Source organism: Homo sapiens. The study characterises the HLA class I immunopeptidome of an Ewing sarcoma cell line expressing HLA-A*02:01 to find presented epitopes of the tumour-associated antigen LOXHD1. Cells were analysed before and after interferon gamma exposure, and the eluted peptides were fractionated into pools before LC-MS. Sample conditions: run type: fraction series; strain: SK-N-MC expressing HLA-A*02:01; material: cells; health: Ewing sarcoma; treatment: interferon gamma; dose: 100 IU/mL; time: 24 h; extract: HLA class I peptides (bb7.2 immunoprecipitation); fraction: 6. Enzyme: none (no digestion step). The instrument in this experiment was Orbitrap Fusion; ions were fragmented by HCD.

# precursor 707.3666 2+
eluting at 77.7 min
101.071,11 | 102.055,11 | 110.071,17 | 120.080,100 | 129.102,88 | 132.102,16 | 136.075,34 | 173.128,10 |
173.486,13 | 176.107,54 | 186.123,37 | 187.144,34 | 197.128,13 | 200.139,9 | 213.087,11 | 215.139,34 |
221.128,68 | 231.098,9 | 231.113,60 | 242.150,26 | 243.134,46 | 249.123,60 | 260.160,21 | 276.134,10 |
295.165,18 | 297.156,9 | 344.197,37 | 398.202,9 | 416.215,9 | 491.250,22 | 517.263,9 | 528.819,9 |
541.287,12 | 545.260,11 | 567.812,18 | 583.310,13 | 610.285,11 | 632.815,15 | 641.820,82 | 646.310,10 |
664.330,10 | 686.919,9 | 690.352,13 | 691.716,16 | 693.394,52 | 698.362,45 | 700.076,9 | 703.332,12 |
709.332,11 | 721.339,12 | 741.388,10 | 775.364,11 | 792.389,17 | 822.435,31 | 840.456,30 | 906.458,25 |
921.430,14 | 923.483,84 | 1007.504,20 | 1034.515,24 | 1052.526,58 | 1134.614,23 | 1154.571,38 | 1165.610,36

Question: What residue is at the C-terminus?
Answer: Leucine or isoleucine (L/I).

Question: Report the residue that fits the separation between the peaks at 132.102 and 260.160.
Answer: That is a gap of 128.058, so it matches glutamine (Q) (residue mass 128.059).

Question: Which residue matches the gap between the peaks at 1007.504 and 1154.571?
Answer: gap=147.067; residue=phenylalanine (F); residue mass=147.068

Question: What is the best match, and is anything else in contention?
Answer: FTIETEGKTFQL
Estimated confidence: 0.99
Competing matches: none in contention

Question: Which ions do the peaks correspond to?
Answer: 101.071 is immonium Q; 102.055 is immonium E; 120.080 is immonium F; 132.102 is y(1); 186.123 is internal GK; 187.144 is internal TI-CO; 197.128 is internal TI-H2O; 213.087 is internal ET-H2O; 215.139 is internal TI; 221.128 is a(2); 231.098 is internal ET; 231.113 is b(2)-H2O; 242.150 is y(2)-H2O; 243.134 is y(2)-NH3; 249.123 is b(2); 260.160 is y(2); 276.134 is internal FQ; 344.197 is b(3)-H2O; 416.215 is internal TEGK; 491.250 is b(4); 583.310 is y(10)++; 632.815 is b(11)-H2O++; 641.820 is b(11)++; 693.394 is y(6); 698.362 is parent-H2O++; 703.332 is b(6)-H2O; 721.339 is b(6); 822.435 is y(7); 906.458 is b(8); 923.483 is y(8); 1007.504 is b(9); 1034.515 is y(9)-H2O; 1052.526 is y(9); 1154.571 is b(10); 1165.610 is y(10)

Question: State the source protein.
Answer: Glycine--tRNA ligase (GARS1, P41250), residues 540 to 551.

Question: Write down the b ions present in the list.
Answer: b2, b4, b6, b8, b9, b10 and b11.